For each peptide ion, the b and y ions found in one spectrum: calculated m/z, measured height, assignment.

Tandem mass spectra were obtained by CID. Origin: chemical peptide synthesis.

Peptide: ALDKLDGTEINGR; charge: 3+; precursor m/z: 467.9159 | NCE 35
(175.119,2) (y1);
(185.128,12) (b2);
(214.629,1) (b4^2+);
(230.137,3) (y4^2+);
(232.140,2) (y2);
(271.171,1) (b5^2+);
(294.659,2) (y5^2+);
(300.155,2) (b3);
(328.684,1) (b6^2+);
(345.182,4) (y6^2+);
(346.183,16) (y3);
(357.195,1) (b7^2+);
(373.693,1) (y7^2+);
(407.719,5) (b8^2+);
(428.250,2) (b4);
(431.207,5) (y8^2+);
(459.267,31) (y4);
(472.240,2) (b9^2+);
(487.749,2) (y9^2+);
(528.782,5) (b10^2+);
(541.334,4) (b5);
(551.796,3) (y10^2+);
(585.804,7) (b11^2+);
(588.310,12) (y5);
(609.310,100) (y11^2+);
(614.314,1) (b12^2+);
(656.361,7) (b6);
(665.852,5) (y12^2+);
(689.358,1) (y6);
(713.383,2) (b7);
(746.379,1) (y7);
(814.430,3) (b8);
(861.406,1) (y8);
(943.473,5) (b9);
(974.490,1) (y9);
(1056.557,1) (b10)

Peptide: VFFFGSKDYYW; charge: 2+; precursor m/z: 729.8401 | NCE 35
(205.097,2) (y1);
(247.144,12) (b2);
(368.160,26) (y2);
(394.213,16) (b3);
(407.218,1) (b7^2+);
(431.193,1) (y6^2+);
(464.732,1) (b8^2+);
(531.224,2) (y3);
(533.237,1) (y8^2+);
(541.281,8) (b4);
(546.263,2) (b9^2+);
(598.302,8) (b5);
(606.772,19) (y9^2+);
(627.795,19) (b10^2+);
(646.251,3) (y4);
(680.306,4) (y10^2+);
(685.334,5) (b6);
(774.346,7) (y5);
(813.429,7) (b7);
(861.378,14) (y6);
(918.399,39) (y7);
(928.456,5) (b8);
(1065.468,25) (y8);
(1091.520,41) (b9);
(1212.536,28) (y9);
(1254.583,100) (b10);
(1359.604,1) (y10)

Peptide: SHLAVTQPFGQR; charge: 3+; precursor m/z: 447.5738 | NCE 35
(152.092,1) (y2^2+);
(169.595,1) (b3^2+);
(175.119,1) (y1);
(205.113,1) (b4^2+);
(225.098,1) (b2);
(254.137,1) (y4^2+);
(254.648,1) (b5^2+);
(302.664,100) (y5^2+);
(303.178,100) (y2);
(305.171,8) (b6^2+);
(338.182,2) (b3);
(360.199,49) (y3);
(366.693,3) (y6^2+);
(369.201,52) (b7^2+);
(409.219,3) (b4);
(417.217,6) (y7^2+);
(417.727,6) (b8^2+);
(466.751,1) (y8^2+);
(491.261,7) (b9^2+);
(502.270,1) (y9^2+);
(507.267,5) (y4);
(508.288,16) (b5);
(519.772,1) (b10^2+);
(558.812,1) (y10^2+);
(583.801,1) (b11^2+);
(604.320,93) (y5);
(609.336,6) (b6);
(627.341,1) (y11^2+);
(732.379,1) (y6);
(737.394,33) (b7)

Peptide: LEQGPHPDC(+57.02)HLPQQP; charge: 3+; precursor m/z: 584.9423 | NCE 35
(243.134,5) (b2);
(244.129,2) (y2);
(360.195,1) (y6^2+);
(371.193,1) (b3);
(372.188,1) (y3);
(380.193,1) (b7^2+);
(428.214,1) (b4);
(440.211,1) (y7^2+);
(469.241,2) (y4);
(497.724,1) (y8^2+);
(525.267,1) (b5);
(582.325,1) (y5);
(586.251,1) (b10^2+);
(614.780,1) (y10^2+);
(642.793,6) (b11^2+);
(662.326,1) (b6);
(663.306,2) (y11^2+);
(691.817,7) (y12^2+);
(719.383,1) (y6);
(755.846,27) (y13^2+);
(759.378,1) (b7);
(819.378,100) (b14^2+);
(820.368,25) (y14^2+);
(874.405,1) (b8);
(879.414,1) (y7);
(994.441,1) (y8);
(1034.436,1) (b9);
(1091.494,1) (y9);
(1171.495,1) (b10);
(1284.579,1) (b11)

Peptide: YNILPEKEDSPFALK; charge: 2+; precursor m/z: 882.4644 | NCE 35
(260.197,1) (y2);
(278.114,16) (b2);
(331.234,1) (y3);
(389.211,1) (y7^2+);
(391.198,19) (b3);
(478.302,1) (y4);
(494.261,1) (b8^2+);
(504.282,5) (b4);
(575.355,5) (y5);
(582.301,1) (y10^2+);
(595.290,1) (b10^2+);
(601.334,1) (b5);
(630.827,14) (y11^2+);
(643.817,1) (b11^2+);
(662.387,24) (y6);
(687.369,17) (y12^2+);
(717.351,1) (b12^2+);
(730.377,1) (b6);
(743.911,6) (y13^2+);
(752.870,3) (b13^2+);
(777.414,4) (y7);
(800.933,3) (y14^2+);
(809.412,2) (b14^2+);
(858.472,1) (b7);
(906.457,6) (y8);
(987.515,2) (b8);
(1034.552,6) (y9);
(1102.542,20) (b9);
(1163.594,2) (y10);
(1189.573,2) (b10);
(1260.647,100) (y11);
(1286.626,1) (b11);
(1373.731,8) (y12);
(1433.695,2) (b12);
(1486.815,2) (y13);
(1504.732,4) (b13);
(1600.858,1) (y14);
(1617.816,3) (b14)

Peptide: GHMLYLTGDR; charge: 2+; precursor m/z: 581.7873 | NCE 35
(175.119,7) (y1);
(195.088,22) (b2);
(281.153,2) (y5^2+);
(290.146,2) (y2);
(326.128,61) (b3);
(347.167,20) (y3);
(358.183,5) (b6^2+);
(408.707,2) (b7^2+);
(419.227,14) (y7^2+);
(437.218,6) (b8^2+);
(439.212,33) (b4);
(448.215,25) (y4);
(484.747,10) (y8^2+);
(553.277,100) (y9^2+);
(561.299,48) (y5);
(602.276,15) (b5);
(715.360,19) (b6);
(724.362,62) (y6);
(816.407,15) (b7);
(837.446,81) (y7);
(873.429,3) (b8);
(968.487,74) (y8);
(988.456,9) (b9)

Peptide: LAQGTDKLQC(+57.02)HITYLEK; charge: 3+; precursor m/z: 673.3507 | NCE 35
(185.128,1) (b2);
(195.123,1) (y3^2+);
(276.155,2) (y2);
(313.187,2) (b3);
(327.179,1) (y5^2+);
(370.208,1) (b4);
(389.239,2) (y3);
(414.235,1) (b8^2+);
(452.250,4) (y7^2+);
(471.256,2) (b5);
(478.264,1) (b9^2+);
(532.266,4) (y8^2+);
(552.303,5) (y4);
(558.279,5) (b10^2+);
(586.283,7) (b6);
(596.295,2) (y9^2+);
(626.809,14) (b11^2+);
(652.837,7) (y10^2+);
(653.350,19) (y5);
(683.351,3) (b12^2+);
(714.378,2) (b7);
(716.884,22) (y11^2+);
(733.875,4) (b13^2+);
(766.435,10) (y6);
(774.398,11) (y12^2+);
(815.406,6) (b14^2+);
(824.922,15) (y13^2+);
(827.462,3) (b8);
(853.433,100) (y14^2+);
(871.948,11) (b15^2+);
(903.493,9) (y7);
(917.462,30) (y15^2+);
(936.470,25) (b16^2+);
(952.980,16) (y16^2+);
(955.521,3) (b9);
(1063.524,4) (y8);
(1115.551,3) (b10);
(1191.583,2) (y9);
(1252.610,1) (b11);
(1304.667,1) (y10);
(1365.694,1) (b12);
(1432.762,1) (y11);
(1466.742,1) (b13)

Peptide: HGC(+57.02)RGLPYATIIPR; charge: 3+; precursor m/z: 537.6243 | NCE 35
(175.119,5) (y1);
(178.063,1) (b3^2+);
(195.088,7) (b2);
(256.113,4) (b4^2+);
(272.172,11) (y2);
(284.624,3) (b5^2+);
(300.197,2) (y5^2+);
(341.166,32) (b6^2+);
(355.118,2) (b3);
(385.256,34) (y3);
(389.693,31) (b7^2+);
(417.248,1) (y7^2+);
(465.774,35) (y8^2+);
(471.224,61) (b8^2+);
(498.340,39) (y4);
(506.743,91) (b9^2+);
(511.219,6) (b4);
(522.316,6) (y9^2+);
(557.267,32) (b10^2+);
(599.388,72) (y5);
(613.809,15) (b11^2+);
(628.877,3) (y11^2+);
(670.351,73) (b12^2+);
(670.425,73) (y6);
(681.325,50) (b6);
(708.893,24) (y12^2+);
(718.877,4) (b13^2+);
(737.403,100) (y13^2+);
(778.378,2) (b7);
(833.488,16) (y7);
(930.541,21) (y8);
(941.441,4) (b8);
(1012.478,4) (b9);
(1043.625,1) (y9);
(1100.646,2) (y10);
(1113.526,1) (b10)

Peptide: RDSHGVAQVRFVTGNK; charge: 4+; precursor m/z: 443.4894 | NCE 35
(131.081,1) (y2^2+);
(147.113,14) (y1);
(166.080,7) (b4^3+);
(180.087,1) (b3^2+);
(185.087,37) (b5^3+);
(210.116,2) (y4^2+);
(218.110,2) (b6^3+);
(248.617,57) (b4^2+);
(261.156,3) (y2);
(272.135,67) (b2);
(274.492,5) (y7^3+);
(277.128,54) (b5^2+);
(284.475,4) (b8^3+);
(307.515,1) (y8^3+);
(317.498,3) (b9^3+);
(318.177,6) (y3);
(326.662,27) (b6^2+);
(333.184,3) (y6^2+);
(350.201,3) (y9^3+);
(359.167,22) (b3);
(362.180,18) (b7^2+);
(369.532,29) (b10^3+);
(406.903,8) (y11^3+);
(411.235,16) (y7^2+);
(418.555,28) (b11^3+);
(419.225,23) (y4);
(426.210,38) (b8^2+);
(451.578,25) (b12^3+);
(460.769,12) (y8^2+);
(471.597,16) (y13^3+);
(475.744,12) (b9^2+);
(485.260,31) (b13^3+);
(496.226,35) (b4);
(504.267,29) (b14^3+);
(518.293,16) (y5);
(524.799,29) (y9^2+);
(553.248,69) (b5);
(560.317,100) (y10^2+);
(609.851,30) (y11^2+);
(627.329,16) (b11^2+);
(638.362,98) (y12^2+);
(652.316,6) (b6);
(665.362,6) (y6);
(676.863,19) (b12^2+);
(723.353,7) (b7);
(727.387,6) (b13^2+);
(750.408,2) (y14^2+);
(755.897,21) (b14^2+);
(807.921,1) (y15^2+);
(821.463,2) (y7);
(851.412,1) (b8);
(920.531,2) (y8);
(950.480,1) (b9);
(1048.590,1) (y9);
(1119.627,1) (y10)

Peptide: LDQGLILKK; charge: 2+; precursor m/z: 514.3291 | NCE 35
(147.113,2) (y1);
(229.118,8) (b2);
(251.192,1) (y4^2+);
(275.208,5) (y2);
(336.244,1) (y6^2+);
(357.177,4) (b3);
(388.292,12) (y3);
(400.274,100) (y7^2+);
(414.198,3) (b4);
(441.276,1) (b8^2+);
(457.787,33) (y8^2+);
(501.376,13) (y4);
(527.282,4) (b5);
(614.460,5) (y5);
(640.366,11) (b6);
(671.481,33) (y6);
(753.451,9) (b7);
(799.540,21) (y7);
(881.545,5) (b8);
(914.567,6) (y8)

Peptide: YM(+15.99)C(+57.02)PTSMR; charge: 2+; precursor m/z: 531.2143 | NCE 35
(175.119,10) (y1);
(296.150,3) (y5^2+);
(306.159,5) (y2);
(311.106,22) (b2);
(376.165,6) (y6^2+);
(393.191,3) (y3);
(449.683,18) (y7^2+);
(471.137,21) (b3);
(568.189,1) (b4);
(591.292,42) (y5);
(669.237,1) (b5);
(751.323,100) (y6);
(756.269,10) (b6);
(887.310,5) (b7);
(898.358,4) (y7)

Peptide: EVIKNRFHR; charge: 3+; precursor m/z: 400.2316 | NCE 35
(175.119,41) (y1);
(229.118,11) (b2);
(230.127,2) (y3^2+);
(235.652,1) (b4^2+);
(292.674,2) (b5^2+);
(308.177,2) (y4^2+);
(312.178,4) (y2);
(365.199,29) (y5^2+);
(370.724,4) (b6^2+);
(429.246,41) (y6^2+);
(444.259,3) (b7^2+);
(459.246,5) (y3);
(470.297,5) (b4);
(485.788,100) (y7^2+);
(512.788,38) (b8^2+);
(535.323,4) (y8^2+);
(584.340,1) (b5);
(615.347,1) (y4);
(729.390,1) (y5);
(740.441,1) (b6);
(887.510,1) (b7)